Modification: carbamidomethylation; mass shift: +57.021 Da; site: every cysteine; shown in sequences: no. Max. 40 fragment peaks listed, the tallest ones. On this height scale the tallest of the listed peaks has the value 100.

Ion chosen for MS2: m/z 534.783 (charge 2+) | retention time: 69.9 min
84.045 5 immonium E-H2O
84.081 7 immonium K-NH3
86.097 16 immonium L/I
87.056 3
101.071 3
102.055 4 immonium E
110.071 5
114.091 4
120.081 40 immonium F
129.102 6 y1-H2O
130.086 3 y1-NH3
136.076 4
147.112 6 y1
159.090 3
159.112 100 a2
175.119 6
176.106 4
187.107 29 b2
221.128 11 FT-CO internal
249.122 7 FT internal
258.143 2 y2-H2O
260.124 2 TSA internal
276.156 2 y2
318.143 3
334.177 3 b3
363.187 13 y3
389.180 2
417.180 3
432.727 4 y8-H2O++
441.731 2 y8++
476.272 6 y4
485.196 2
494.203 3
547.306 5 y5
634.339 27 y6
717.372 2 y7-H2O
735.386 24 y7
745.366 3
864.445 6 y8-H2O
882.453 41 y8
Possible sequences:
* SVFTSALSEK - 99%
Chemical formula: C47H77N11O17
Calculated mass: 1067.5499 Da
Explained intensity: 89%
Cleavages seen: 8 of 9
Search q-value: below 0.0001
From protein: Transcription-repair-coupling factor (mfd, A0ABN3ZH94)
Residues: 39-48
Taxon: Bacillus atrophaeus

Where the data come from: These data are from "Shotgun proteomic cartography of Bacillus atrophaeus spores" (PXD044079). This one is from Bacillus atrophaeus ATCC 9372. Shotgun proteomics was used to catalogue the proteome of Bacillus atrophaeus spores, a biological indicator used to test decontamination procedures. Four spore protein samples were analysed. Digestion: trypsin. The spectra were recorded on Q Exactive HF.